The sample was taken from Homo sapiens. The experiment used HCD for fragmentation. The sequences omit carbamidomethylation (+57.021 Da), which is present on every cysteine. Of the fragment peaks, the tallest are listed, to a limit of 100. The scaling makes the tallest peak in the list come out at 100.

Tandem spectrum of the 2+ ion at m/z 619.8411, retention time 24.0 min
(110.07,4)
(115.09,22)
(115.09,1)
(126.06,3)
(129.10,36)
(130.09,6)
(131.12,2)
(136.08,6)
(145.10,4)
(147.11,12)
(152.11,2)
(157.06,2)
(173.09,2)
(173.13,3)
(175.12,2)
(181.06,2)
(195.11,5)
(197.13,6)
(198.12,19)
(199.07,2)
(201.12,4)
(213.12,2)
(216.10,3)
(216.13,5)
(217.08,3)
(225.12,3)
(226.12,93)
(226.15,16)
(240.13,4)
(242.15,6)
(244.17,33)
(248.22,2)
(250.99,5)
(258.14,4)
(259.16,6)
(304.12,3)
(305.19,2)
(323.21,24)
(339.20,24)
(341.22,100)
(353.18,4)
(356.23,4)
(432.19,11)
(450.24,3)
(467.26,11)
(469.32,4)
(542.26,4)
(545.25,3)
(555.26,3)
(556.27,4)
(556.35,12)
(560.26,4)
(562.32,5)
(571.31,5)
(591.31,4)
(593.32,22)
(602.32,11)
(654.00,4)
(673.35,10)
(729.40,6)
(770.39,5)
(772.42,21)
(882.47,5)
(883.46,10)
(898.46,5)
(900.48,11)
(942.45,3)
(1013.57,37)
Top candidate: PQLQSESKPPK
How sure: 99%
Molecular formula: C54H91N15O18; Calculated monoisotopic mass: 1237.6667 Da; Precursor error: +0.8 ppm; Bonds covered: 9 of 10; Taxon: Homo sapiens; Precursor neutral mass: 1237.668 Da
Identified fragments:
* 129.10 = y1-H2O
* 130.09 = y1-NH3
* 147.11 = y1
* 195.11 = int PP
* 198.12 = a2
* 199.07 = int SE-H2O
* 216.10 = int QS
* 216.13 = int SK
* 217.08 = int SE
* 226.12 = b2
* 226.15 = y2-H2O
* 242.15 = int QL
* 244.17 = y2
* 304.12 = int SES
* 323.21 = y3-H2O
* 339.20 = b3
* 341.22 = y3
* 450.24 = b4-NH3
* 467.26 = b4
* 469.32 = y4
* 556.35 = y5
* 571.31 = y10++
* 772.42 = y7
* 882.47 = y8-H2O
* 898.46 = b8
* 900.48 = y8
* 1013.57 = y9